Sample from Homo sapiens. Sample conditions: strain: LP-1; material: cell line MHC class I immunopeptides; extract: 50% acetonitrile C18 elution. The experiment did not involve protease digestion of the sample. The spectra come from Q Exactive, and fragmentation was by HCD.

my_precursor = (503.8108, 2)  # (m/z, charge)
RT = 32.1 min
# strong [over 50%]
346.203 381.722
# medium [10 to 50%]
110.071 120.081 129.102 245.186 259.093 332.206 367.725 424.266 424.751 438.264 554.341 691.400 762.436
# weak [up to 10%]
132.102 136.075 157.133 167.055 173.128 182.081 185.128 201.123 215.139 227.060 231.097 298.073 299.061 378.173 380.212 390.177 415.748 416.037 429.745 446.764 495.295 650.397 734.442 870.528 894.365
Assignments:
  132.102 y1 +L
  245.186 y2 +L
  554.341 b5
  691.400 b6 +H
  346.203 b6(2+)
  762.436 b7 +A
  381.722 b7(2+)
  438.264 b8(2+) +L
  734.442 a7
  495.295 p-17(2+)
  157.133 int AL-28
  185.128 int AL
  110.071 imm. H
Assignment: VRQLGHALL, 0.95
Modified residues: none | Calculated mass: 1005.6083 Da | Mass error: -1.3 ppm | Explained intensity: 60% | Backbone bonds with an ion: 4 of 8 | Measured neutral mass: 1005.607 Da | Order not fixed by the main ion series: V1-G5